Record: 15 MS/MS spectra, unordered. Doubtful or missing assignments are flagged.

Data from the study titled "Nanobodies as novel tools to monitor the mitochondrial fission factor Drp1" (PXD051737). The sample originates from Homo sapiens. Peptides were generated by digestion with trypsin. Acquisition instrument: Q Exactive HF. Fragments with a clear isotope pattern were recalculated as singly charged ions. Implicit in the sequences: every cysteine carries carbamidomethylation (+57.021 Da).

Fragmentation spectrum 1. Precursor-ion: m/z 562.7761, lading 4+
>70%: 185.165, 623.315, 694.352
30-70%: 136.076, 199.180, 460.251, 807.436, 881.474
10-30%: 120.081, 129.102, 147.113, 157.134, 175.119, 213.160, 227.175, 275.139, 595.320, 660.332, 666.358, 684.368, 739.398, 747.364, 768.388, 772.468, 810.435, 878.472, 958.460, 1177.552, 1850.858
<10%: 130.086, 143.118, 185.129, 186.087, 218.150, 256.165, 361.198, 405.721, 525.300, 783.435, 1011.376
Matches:
#1 LVGQGASAVLLDLPNSGGEAQAK with an iron(III) ion in place of three protons (+52.911 Da); the site is not settled 0.40
What each peak is:
129.10,y(1)-H2O
130.09,y(1)-NH3
147.11,y(1)
185.17,a(2)
213.16,b(2)
218.15,y(2)
595.32,b(7)-H2O
660.33,y(7)
666.36,b(8)-H2O
684.37,b(8)
747.36,y(8)
783.44,b(9)
958.46,y(10)
1177.55,b(12)
1850.86,y(19)

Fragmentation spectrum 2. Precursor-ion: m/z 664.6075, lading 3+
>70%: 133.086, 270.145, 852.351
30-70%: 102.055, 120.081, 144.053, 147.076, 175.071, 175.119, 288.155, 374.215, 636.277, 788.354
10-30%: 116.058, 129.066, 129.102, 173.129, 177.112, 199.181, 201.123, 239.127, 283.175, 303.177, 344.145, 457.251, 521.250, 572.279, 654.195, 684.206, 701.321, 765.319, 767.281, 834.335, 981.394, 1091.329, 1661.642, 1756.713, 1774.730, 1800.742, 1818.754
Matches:
#1 SSLLDDLLTESEDM(+15.99)AQR + an iron(III) ion in place of three protons (+52.911 Da) (site open) 0.90
What each peak is:
102.06,Imm-E
147.08,a(2)
173.13,int SL-CO
175.07,b(2)
175.12,y(1)
201.12,int SL
270.15,b(3)-H2O
288.16,b(3)
303.18,y(2)
374.22,y(3)
457.25,y(4)-CH4SO
521.25,y(4)
572.28,y(5)-CH4SO
636.28,y(5)
684.21,b(6)
701.32,y(6)-CH4SO
765.32,y(6)
788.35,y(7)-CH4SO
834.34,y(7)-H2O
852.35,y(7)
981.39,y(8)

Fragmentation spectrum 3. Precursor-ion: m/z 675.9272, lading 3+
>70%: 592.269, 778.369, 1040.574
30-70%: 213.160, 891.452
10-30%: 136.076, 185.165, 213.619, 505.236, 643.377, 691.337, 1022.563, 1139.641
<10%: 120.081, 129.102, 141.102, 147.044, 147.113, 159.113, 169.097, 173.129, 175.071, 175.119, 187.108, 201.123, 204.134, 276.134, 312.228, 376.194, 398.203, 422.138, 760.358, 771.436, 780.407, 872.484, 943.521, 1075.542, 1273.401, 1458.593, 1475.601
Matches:
#1 DSSTCPGDYVLSVSENSR with an iron(III) ion in place of three protons (+52.911 Da) (unlocalised) 0.40
What each peak is:
136.08,Imm-Y
159.11,int SV-CO
169.10,int SV-H2O
173.13,int LS-CO
175.07,a(2)
175.12,y(1)
185.17,int VL-CO
187.11,int SV
201.12,int LS
213.16,int VL
376.19,y(3)
505.24,y(4)
592.27,y(5)
691.34,y(6)
760.36,y(7)-H2O
778.37,y(7)
891.45,y(8)
1475.60,y(13)

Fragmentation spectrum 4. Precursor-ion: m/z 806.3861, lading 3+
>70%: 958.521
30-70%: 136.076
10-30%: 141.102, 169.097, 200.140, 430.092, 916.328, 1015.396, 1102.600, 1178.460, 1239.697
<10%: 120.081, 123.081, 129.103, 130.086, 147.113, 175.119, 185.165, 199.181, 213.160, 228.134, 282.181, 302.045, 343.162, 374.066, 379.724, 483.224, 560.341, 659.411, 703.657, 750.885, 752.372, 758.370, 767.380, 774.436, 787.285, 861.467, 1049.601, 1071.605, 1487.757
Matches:
#1 LLSSAFDEVYPALPSDVQTAIK + an iron(III) ion in place of three protons (+52.911 Da) (site open) 0.90
What each peak is:
120.08,Imm-F
129.10,y(1)-H2O
130.09,y(1)-NH3
136.08,Imm-Y
141.10,int PA-CO
147.11,y(1)
169.10,int PA
199.18,a(2)
200.14,int VQ-CO
228.13,int VQ
282.18,int PAL
343.16,int DVQ
560.34,y(5)
659.41,y(6)
774.44,y(7)
787.29,b(7)
861.47,y(8)
916.33,b(8)
958.52,y(9)
1015.40,b(9)
1071.61,y(10)
1178.46,b(10)
1239.70,y(12)

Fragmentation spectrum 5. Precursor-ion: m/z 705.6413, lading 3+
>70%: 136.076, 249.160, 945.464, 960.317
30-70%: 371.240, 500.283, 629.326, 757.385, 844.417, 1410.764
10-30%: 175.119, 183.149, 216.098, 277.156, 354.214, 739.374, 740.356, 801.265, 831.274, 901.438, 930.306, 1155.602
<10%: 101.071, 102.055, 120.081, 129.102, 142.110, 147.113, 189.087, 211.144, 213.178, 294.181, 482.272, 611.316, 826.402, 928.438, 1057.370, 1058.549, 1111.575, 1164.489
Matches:
#1 YIDSADLEPITSQEEPVR and an iron(III) ion in place of three protons (+52.911 Da), position not fixed by the fragments 0.90
What each peak is:
101.07,Imm-Q
102.06,Imm-E
136.08,Imm-Y
175.12,y(1)
183.15,int PI-CO
189.09,int TS
211.14,int PI
216.10,int SQ
249.16,a(2)
277.16,b(2)
354.21,y(3)-NH3
371.24,y(3)
482.27,y(4)-H2O
500.28,y(4)
611.32,y(5)-H2O
629.33,y(5)
739.37,y(6)-H2O
740.36,y(6)-NH3
757.39,y(6)
826.40,y(7)-H2O
831.27,b(7)
844.42,y(7)
928.44,y(8)-NH3
945.46,y(8)
960.32,b(8)
1057.37,b(9)
1058.55,y(9)
1155.60,y(10)

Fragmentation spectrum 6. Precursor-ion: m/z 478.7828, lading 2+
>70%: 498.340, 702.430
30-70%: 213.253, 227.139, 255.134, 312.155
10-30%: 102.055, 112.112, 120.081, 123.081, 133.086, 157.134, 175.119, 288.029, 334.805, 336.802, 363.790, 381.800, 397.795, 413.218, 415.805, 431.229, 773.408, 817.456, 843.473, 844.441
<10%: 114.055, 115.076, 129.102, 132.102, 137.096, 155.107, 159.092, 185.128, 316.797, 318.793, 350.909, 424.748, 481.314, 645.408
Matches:
#1 (+26.02)-LDGFPLLR 0.85
What each peak is:
112.11,a(1)
120.08,Imm-F
175.12,y(1)
227.14,a(2)
255.13,b(2)
312.16,b(3)
481.31,y(4)-NH3
498.34,y(4)
645.41,y(5)
702.43,y(6)
817.46,y(7)

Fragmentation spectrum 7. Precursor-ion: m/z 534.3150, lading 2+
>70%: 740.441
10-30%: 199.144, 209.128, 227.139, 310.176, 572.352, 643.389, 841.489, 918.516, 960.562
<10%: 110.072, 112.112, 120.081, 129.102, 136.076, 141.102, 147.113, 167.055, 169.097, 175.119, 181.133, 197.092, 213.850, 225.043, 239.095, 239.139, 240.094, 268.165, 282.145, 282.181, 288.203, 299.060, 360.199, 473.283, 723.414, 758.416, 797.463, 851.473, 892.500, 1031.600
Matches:
#1 (+26.02)-LSTPAVINAR 0.85
What each peak is:
112.11,a(1)
141.10,int PA-CO
169.10,int PA
175.12,y(1)
199.14,a(2)
209.13,b(2)-H2O
227.14,b(2)
268.17,int PAV
310.18,b(3)-H2O
360.20,y(3)
473.28,y(4)
572.35,y(5)
643.39,y(6)
723.41,y(7)-NH3
740.44,y(7)
841.49,y(8)

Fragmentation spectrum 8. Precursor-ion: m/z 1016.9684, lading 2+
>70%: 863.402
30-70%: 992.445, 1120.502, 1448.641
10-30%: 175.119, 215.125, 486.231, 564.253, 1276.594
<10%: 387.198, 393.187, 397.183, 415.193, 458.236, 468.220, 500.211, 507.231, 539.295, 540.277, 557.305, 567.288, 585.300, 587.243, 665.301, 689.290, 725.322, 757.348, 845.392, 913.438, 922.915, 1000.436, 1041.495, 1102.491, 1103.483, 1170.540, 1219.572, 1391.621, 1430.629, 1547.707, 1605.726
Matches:
#1 VASGGGGVGDGVQEPTTGNW(+31.99)R 0.90
What each peak is:
175.12,y(1)
393.19,y(2)
458.24,a(7)
468.22,b(7)-H2O
486.23,b(7)
507.23,y(3)
557.31,a(8)
564.25,y(4)
567.29,b(8)-H2O
585.30,b(8)
665.30,y(5)
689.29,int PTTGNW(+31.99)
757.35,b(10)
845.39,y(7)-H2O
863.40,y(7)
913.44,b(12)
922.92,y(19)-H2O++
992.45,y(8)
1041.50,b(13)
1102.49,y(9)-H2O
1103.48,y(9)-NH3
1120.50,y(9)
1170.54,b(14)
1219.57,y(10)
1276.59,y(11)
1391.62,y(12)
1430.63,y(13)-H2O
1448.64,y(13)
1547.71,y(14)

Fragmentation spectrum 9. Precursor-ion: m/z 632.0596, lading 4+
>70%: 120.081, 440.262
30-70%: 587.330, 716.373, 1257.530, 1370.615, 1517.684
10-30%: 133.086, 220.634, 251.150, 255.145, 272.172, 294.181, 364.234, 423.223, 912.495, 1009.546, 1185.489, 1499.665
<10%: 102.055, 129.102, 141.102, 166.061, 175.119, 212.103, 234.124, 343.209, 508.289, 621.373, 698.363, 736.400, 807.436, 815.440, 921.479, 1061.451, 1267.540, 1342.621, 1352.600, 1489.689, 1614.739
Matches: no peptide assigned

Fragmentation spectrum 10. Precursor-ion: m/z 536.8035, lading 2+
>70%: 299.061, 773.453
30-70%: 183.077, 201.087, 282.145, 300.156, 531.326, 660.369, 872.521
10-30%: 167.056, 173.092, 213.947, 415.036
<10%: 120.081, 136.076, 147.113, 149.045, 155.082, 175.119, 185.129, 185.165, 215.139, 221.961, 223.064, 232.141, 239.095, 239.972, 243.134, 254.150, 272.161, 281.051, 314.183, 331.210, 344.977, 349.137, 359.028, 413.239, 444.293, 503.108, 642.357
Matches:
#1 (+26.02)-SSVLESLVGR 0.85
What each peak is:
173.09,a(2)
175.12,y(1)
183.08,b(2)-H2O
201.09,b(2)
215.14,int LE-CO
232.14,y(2)
243.13,int LE
272.16,a(3)
282.15,b(3)-H2O
300.16,b(3)
314.18,y(3)-NH3
331.21,y(3)
413.24,b(4)
444.29,y(4)
531.33,y(5)
642.36,y(6)-H2O
660.37,y(6)
773.45,y(7)
872.52,y(8)

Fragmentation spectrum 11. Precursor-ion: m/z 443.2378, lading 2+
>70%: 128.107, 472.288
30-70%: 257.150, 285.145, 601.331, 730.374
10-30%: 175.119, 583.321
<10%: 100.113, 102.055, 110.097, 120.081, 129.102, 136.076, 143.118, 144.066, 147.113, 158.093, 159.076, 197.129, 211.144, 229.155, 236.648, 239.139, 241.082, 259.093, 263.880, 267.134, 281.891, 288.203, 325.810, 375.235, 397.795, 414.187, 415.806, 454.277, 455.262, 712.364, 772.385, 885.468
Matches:
#1 (+42.01)-LEEPSLR 0.85
What each peak is:
102.06,Imm-E
128.11,a(1)
158.09,y(1)-NH3
175.12,y(1)
236.65,y(4)++
241.08,int EE-H2O
257.15,a(2)
259.09,int EE
267.13,b(2)-H2O
285.15,b(2)
288.20,y(2)
375.24,y(3)
414.19,b(3)
454.28,y(4)-H2O
455.26,y(4)-NH3
472.29,y(4)
583.32,y(5)-H2O
601.33,y(5)
712.36,y(6)-H2O
730.37,y(6)
885.47,precursor

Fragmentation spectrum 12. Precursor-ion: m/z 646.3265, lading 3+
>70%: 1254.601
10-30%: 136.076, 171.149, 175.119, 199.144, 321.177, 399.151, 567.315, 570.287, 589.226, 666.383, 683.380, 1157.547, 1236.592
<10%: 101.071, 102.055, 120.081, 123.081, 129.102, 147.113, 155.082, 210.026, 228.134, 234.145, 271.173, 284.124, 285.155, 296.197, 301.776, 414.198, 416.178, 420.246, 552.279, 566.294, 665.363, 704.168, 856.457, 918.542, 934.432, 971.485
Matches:
#1 VVADGAGLPGEDW(+3.99)VFVSSK 0.90
What each peak is:
102.06,Imm-E
120.08,Imm-F
129.10,y(1)-H2O
147.11,y(1)
155.08,int PG
171.15,a(2)
199.14,b(2)
234.15,y(2)
284.12,int PGE
321.18,y(3)
399.15,int PGED
420.25,y(4)
552.28,b(7)-H2O
567.32,y(5)
570.29,b(7)
589.23,int PGEDW(+3.99)
665.36,b(8)-H2O
666.38,y(6)
856.46,y(7)
971.49,y(8)
1157.55,y(10)
1236.59,y(11)-H2O
1254.60,y(11)

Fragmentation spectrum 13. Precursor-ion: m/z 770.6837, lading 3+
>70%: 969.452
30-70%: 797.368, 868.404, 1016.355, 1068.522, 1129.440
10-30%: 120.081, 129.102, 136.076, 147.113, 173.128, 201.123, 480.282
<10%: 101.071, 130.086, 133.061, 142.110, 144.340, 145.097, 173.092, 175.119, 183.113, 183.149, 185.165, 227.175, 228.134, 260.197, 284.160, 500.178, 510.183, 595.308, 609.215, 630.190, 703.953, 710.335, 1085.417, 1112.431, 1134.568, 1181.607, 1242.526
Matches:
#1 SLTFSPDSQLLVTASDDGYIK, carrying an iron(III) ion in place of three protons (+52.911 Da) at an undetermined site 0.90
What each peak is:
101.07,Imm-Q
120.08,Imm-F
129.10,y(1)-H2O
130.09,y(1)-NH3
136.08,Imm-Y
145.10,int TA-CO
147.11,y(1)
173.09,int TA
173.13,a(2)
183.11,b(2)-H2O
201.12,b(2)
227.18,int LL
260.20,y(2)
284.16,b(3)-H2O
480.28,y(4)
595.31,y(5)
710.34,y(6)
797.37,y(7)
868.40,y(8)
969.45,y(9)
1016.36,b(9)
1068.52,y(10)
1129.44,b(10)
1181.61,y(11)
1242.53,b(11)

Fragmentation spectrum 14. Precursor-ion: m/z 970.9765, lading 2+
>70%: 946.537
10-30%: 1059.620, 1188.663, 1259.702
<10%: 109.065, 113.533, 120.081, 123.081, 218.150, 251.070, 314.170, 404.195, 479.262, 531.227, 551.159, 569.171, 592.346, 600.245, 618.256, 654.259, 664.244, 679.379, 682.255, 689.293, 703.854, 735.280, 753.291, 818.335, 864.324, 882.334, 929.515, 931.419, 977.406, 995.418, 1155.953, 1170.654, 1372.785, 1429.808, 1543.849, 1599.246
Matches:
#1 SM(+31.99)M(+15.99)GGGLAEIPGLSINFAK 0.90
What each peak is:
120.08,Imm-F
218.15,y(2)
251.07,b(2)
314.17,int LAE
479.26,y(4)
551.16,b(6)-H2O
569.17,b(6)
592.35,y(5)
618.26,b(7)-CH4SO
654.26,a(7)
664.24,b(7)-H2O
679.38,y(6)
682.26,b(7)
689.29,b(8)-CH4SO
735.28,b(8)-H2O
753.29,b(8)
818.34,b(9)-CH4SO
864.32,b(9)-H2O
882.33,b(9)
929.52,y(9)-NH3
931.42,b(10)-CH4SO
946.54,y(9)
977.41,b(10)-H2O
995.42,b(10)
1059.62,y(10)
1170.65,y(11)-H2O
1188.66,y(11)
1259.70,y(12)
1372.79,y(13)
1429.81,y(14)
1543.85,y(16)

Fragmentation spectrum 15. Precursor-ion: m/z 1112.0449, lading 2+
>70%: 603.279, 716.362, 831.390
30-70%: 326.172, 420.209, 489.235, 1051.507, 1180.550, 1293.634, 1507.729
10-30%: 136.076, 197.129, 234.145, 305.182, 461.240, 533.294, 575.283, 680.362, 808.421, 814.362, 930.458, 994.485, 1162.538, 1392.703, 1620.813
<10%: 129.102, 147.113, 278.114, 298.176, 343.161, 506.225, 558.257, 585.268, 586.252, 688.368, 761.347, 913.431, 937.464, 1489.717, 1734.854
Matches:
#1 (+26.02)-LGEYNIDVLEGGEQFIDASK 0.70
What each peak is:
129.10,y(1)-H2O
136.08,Imm-Y
147.11,y(1)
197.13,b(2)
234.15,y(2)
278.11,int YN
298.18,a(3)
305.18,y(3)
326.17,b(3)
343.16,int NID
420.21,y(4)
461.24,a(4)
489.24,b(4)
506.23,int YNID
533.29,y(5)
575.28,a(5)
585.27,b(5)-H2O
586.25,b(5)-NH3
603.28,b(5)
680.36,y(6)
688.37,a(6)
716.36,b(6)
808.42,y(7)
814.36,b(7)-NH3
831.39,b(7)
913.43,b(8)-NH3
930.46,b(8)
937.46,y(8)
994.49,y(9)
1051.51,y(10)
1162.54,y(11)-H2O
1180.55,y(11)
1293.63,y(12)
1392.70,y(13)
1489.72,y(14)-H2O
1507.73,y(14)
1620.81,y(15)
1734.85,y(16)